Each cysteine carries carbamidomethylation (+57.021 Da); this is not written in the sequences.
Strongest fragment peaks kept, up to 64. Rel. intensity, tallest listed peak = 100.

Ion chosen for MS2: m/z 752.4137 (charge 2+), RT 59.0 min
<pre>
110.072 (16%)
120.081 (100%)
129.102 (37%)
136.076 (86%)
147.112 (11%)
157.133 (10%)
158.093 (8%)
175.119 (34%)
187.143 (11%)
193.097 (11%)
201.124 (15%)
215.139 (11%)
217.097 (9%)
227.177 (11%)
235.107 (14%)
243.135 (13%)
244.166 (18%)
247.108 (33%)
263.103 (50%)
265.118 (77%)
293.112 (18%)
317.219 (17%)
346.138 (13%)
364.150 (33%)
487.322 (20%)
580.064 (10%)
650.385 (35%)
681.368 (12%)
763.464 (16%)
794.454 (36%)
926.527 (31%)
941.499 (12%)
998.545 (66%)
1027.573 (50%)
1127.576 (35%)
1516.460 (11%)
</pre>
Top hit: EYALTYIYGIGLK
Confidence: probable, 90%
Formula: C73H110N14O20
Theoretical neutral mass: 1502.8021 Da
Matched intensity: 49%
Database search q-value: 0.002
From protein: Small ribosomal subunit protein uS13 (rpsM, P56020)
Protein positions: 16-28
Measured neutral mass: 1502.813 Da
Order not shown by the fragments: E1-Y2, G9-I10, G11-L12
Fragment matches:
Imm-Y 136.076
a2 265.118
y9 1027.573
y1-H2O 129.102
y6 650.385
b3 364.150
y8 926.527
y5 487.322
b2 293.112
y3 317.219
y7 763.464
int. YA 235.107
b3-H2O 346.138
y1 147.112
int. LT-CO 187.143
int. LT 215.139

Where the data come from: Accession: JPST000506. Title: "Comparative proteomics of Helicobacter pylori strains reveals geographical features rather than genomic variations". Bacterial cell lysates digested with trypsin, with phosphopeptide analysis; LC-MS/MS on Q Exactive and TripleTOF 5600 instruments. Sample conditions: organism: Helicobacter pylori. Digestion: trypsin.